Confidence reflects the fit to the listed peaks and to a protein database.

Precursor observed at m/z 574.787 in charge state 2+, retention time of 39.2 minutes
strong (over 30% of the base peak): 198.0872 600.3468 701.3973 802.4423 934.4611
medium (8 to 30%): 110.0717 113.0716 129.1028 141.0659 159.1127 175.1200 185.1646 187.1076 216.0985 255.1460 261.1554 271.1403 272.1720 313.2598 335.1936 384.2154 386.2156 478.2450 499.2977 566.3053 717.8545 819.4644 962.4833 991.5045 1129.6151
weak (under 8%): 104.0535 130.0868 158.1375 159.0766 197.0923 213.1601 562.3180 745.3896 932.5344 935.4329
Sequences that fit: {"GTGMTTTINPR": "secure, 99%"}
PTMs: none
Calculated monoisotopic mass: 1147.5656 Da
Explained intensity: 53%
Protein: Cytosol aminopeptidase (loopin-1, Q7K2S9)
Residues: 489-499
Order not shown by the fragments: G1-T2
Peak annotations: Imm-M at 104.0535 | b2-H2O at 141.0659 | b2 at 159.0766 | y1 at 175.1200 | b3-H2O at 198.0872 | b3 at 216.0985 | y2-NH3 at 255.1460 | y2 at 272.1720 | y3 at 386.2156 | y4 at 499.2977 | y5 at 600.3468 | y6 at 701.3973 | y7 at 802.4423

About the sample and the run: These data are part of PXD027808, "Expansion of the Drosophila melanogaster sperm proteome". Organism(s): Drosophila melanogaster. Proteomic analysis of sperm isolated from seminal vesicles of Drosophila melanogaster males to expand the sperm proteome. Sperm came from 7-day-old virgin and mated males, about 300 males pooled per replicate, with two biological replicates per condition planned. Recorded for this sample: strain: w1118; material: sperm from seminal vesicles; time: 7 days old; medium: cornmeal medium. Cleaved with trypsin. Which instrument? Q Exactive.